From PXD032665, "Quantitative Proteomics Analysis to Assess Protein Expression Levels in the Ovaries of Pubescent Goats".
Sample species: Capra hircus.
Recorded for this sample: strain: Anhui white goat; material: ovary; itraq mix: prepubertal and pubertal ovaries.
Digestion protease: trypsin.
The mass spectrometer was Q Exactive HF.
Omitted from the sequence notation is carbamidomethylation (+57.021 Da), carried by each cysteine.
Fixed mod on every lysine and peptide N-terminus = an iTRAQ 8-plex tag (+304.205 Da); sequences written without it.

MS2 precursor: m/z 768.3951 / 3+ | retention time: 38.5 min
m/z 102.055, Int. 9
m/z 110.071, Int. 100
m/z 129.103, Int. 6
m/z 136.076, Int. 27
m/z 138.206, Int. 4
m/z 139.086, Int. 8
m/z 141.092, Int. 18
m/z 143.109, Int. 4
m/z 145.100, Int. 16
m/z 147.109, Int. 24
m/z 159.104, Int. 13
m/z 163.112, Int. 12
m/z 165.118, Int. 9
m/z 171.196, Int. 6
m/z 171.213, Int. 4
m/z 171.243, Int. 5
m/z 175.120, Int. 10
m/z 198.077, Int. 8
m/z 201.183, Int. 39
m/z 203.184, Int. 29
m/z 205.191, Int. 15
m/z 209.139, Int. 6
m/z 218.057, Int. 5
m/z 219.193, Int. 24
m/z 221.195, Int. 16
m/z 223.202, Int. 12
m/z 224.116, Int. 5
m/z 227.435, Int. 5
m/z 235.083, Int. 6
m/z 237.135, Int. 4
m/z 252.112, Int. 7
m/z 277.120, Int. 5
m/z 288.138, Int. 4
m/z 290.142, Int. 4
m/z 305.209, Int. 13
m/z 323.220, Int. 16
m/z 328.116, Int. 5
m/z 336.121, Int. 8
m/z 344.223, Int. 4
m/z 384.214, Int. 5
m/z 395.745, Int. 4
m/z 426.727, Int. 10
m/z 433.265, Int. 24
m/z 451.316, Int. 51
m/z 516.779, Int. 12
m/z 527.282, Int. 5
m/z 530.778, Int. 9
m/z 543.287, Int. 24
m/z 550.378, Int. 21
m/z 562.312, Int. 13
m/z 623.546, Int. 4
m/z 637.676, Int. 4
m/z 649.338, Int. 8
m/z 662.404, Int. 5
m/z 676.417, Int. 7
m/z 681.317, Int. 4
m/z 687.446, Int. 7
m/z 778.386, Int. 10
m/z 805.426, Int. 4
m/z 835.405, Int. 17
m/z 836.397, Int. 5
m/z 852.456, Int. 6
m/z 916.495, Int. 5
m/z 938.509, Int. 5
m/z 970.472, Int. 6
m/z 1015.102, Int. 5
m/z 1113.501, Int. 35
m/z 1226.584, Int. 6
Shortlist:
#1 QESEGYDIFENHVK (0.99)
Mods: only the fixed ones
Chemical formula: C88[13C]14H155N25[15N]2O33
Monoisotopic mass: 2302.1691 Da
Precursor error: -2.4 ppm
Intensity explained: 41%
Bond coverage: 10 of 13
From protein: Vacuolar protein sorting 13 homolog C (VPS13C, A0A452FH58)
Taxon: Capra hircus
Precursor neutral mass: 2302.163 Da
Fragment ions: 102.055 immonium E; 110.071 immonium H; 136.076 immonium Y; 305.209 tag ion; 344.223 y3²⁺; 433.265 b1; 451.316 y1; 550.378 y2; 562.312 b2; 649.338 b3; 687.446 y3; 778.386 b4; 835.405 b5; 1113.501 b7; 1226.584 b8